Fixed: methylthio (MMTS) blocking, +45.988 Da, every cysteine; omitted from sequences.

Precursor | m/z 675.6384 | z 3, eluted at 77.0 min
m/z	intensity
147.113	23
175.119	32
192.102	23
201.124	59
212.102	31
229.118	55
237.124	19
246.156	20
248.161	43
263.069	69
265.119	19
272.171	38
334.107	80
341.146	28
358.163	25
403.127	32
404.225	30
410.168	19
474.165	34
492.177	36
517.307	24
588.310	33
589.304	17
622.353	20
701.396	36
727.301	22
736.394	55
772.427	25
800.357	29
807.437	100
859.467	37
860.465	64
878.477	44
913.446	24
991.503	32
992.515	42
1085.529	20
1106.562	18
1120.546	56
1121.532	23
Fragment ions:
| m/z | ion |
|---|---|
| 147.11 | y1+ +K |
| 248.16 | y2+ +T |
| 622.35 | y5+ +NFL |
| 736.39 | y6+ +N |
| 807.44 | y7+ +A |
| 404.23 | y7++ |
| 878.48 | y8+ +A |
| 992.52 | y9+ +N |
| 1106.56 | y10+ +N |
| 263.07 | b2+ +M[Oxidation]D |
| 334.11 | b3+ +A |
| 492.18 | b5+ +SA |
| 860.47 | y8-H2O+ |
| 403.13 | b4-H2O+ |
| 474.17 | b5-H2O+ |
| 212.10 | int PN |
| 341.15 | int PNE |
Candidates:
#1 M[Oxidation]DASAPNESNNAANNFLTK (confidence 0.99)
Modified residues: oxidation on M1; Formula: C82H129N25O33S; Precursor mass error: +1.4 ppm; Bond coverage: 11 of 18; Organism: Saccharomyces cerevisiae; Observed mass: 2023.893 Da; Stretches of unproven order: M1-D2, S4-A5, P6-S9, N15-L17

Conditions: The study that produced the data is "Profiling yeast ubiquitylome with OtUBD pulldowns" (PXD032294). This sample is of Saccharomyces cerevisiae origin. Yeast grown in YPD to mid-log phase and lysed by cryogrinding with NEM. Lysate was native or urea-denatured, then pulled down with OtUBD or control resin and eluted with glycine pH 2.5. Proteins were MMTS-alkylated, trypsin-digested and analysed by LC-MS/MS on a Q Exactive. The sample: material: whole cell lysate, affinity pulldown eluate; medium: YPD; time: mid-exponential phase. Digestion was done with trypsin. Tandem mass spectra were obtained on Q Exactive.